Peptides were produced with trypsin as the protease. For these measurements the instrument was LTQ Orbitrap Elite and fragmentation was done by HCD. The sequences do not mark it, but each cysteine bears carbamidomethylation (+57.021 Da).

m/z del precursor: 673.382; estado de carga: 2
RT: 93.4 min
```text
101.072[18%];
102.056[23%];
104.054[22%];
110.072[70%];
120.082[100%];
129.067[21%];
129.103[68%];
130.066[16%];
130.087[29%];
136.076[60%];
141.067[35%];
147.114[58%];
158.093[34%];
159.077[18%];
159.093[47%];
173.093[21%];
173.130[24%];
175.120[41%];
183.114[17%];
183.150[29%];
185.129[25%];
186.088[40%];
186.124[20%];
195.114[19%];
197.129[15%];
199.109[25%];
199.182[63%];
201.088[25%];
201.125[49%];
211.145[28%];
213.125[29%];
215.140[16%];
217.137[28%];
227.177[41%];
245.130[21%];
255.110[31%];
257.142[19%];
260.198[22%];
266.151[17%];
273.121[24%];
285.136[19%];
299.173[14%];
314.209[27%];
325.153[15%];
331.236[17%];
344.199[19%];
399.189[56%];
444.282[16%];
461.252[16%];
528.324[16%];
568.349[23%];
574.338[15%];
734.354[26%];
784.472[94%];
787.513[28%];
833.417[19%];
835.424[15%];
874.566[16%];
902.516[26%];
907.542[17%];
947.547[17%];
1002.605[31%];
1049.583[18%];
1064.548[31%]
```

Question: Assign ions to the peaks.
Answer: 147.114 is y1 +K | 260.198 is y2 +I | 331.236 is y3 +A | 787.513 is y7 | 1002.605 is y10 +GAS | 159.077 is b2 +GT | 273.121 is b3 +N | 129.103 is y1-H2O | 130.087 is y1-NH3 | 314.209 is y3-NH3 | 528.324 is y11-H2O(2+) | 141.067 is b2-H2O | 255.110 is b3-H2O | 344.199 is int. PFV | 120.082 is immonium F

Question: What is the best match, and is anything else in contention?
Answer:
1. GTNAGASPFVIAIK, probability 99%

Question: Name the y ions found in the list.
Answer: y1, y2, y3, y7 and y10.

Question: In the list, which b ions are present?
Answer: b2 and b3.

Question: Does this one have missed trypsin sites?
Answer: No.